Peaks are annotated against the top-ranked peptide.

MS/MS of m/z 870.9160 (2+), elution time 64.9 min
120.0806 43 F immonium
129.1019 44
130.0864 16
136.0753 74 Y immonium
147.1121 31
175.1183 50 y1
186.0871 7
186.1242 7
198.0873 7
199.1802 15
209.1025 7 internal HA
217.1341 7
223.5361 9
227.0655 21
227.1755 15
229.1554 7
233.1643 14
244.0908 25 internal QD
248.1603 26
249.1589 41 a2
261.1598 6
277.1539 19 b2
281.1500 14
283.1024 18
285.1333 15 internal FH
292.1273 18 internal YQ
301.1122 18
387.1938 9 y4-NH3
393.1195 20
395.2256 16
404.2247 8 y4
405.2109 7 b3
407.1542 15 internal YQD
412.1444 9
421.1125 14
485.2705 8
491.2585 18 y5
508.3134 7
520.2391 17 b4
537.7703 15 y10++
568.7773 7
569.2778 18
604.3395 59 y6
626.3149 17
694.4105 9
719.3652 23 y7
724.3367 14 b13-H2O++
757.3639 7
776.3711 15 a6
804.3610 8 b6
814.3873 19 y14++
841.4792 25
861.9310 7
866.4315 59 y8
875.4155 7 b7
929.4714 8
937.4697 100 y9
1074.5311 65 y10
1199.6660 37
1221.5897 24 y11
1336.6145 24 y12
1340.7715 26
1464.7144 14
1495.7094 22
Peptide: LYQDFHAFDLSGATR 0.99
Mods: none
Mass error: -5.3 ppm
Bond coverage: 12 of 14
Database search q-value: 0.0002
From protein: Integrator complex assembly factor WDR73 (Wdr73, Q9CWR1)
Protein's organism: Mus musculus

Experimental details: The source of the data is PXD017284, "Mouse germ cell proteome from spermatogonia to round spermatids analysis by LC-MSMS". The material is from Mus musculus. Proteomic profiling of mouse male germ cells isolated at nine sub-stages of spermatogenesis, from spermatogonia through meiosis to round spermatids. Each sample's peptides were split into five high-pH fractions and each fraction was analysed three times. The sample: material: male germ cells; fraction: fraction 4. Peptides were produced with trypsin as the protease. The peptide ions were fragmented by HCD; the mass spectrometer was Q Exactive HF.